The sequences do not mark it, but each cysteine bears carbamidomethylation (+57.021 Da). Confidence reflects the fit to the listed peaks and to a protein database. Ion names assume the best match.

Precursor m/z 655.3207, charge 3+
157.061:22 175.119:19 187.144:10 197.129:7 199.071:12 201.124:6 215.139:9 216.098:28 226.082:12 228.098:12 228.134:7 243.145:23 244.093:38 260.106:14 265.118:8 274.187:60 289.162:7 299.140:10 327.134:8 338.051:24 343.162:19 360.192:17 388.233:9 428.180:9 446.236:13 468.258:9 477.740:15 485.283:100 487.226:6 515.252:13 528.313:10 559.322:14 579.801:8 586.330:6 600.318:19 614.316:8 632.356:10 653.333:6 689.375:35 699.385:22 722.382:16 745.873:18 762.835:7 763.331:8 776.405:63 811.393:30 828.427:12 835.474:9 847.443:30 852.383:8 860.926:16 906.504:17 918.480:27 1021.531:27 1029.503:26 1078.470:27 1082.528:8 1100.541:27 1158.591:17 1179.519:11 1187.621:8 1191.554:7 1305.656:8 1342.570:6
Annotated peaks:
mz,ion
175.119,y1
274.187,y2
446.236,y4
559.322,y5
722.382,y6
835.474,y7
906.504,y8
1021.531,y9
1158.591,y10
579.801,y10++
1305.656,y11
653.333,y11++
745.873,y13++
811.393,y14++
860.926,y15++
244.093,b2
343.162,b3
226.082,b2-H2O
216.098,a2
Rank 1: NEVMGQFHDALYLGDVR (confidence 90%)
Precursor error: +7.4 ppm | Matched intensity: 34% | Bond coverage: 13 of 16 | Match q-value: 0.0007

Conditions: This sample is of Nicotiana benthamiana origin. Sample details: material: leaf; treatment: AZD-8055 (TOR inhibitor); dose: 10 µM. Digest: trypsin. Instrument: Q Exactive; fragmentation: HCD.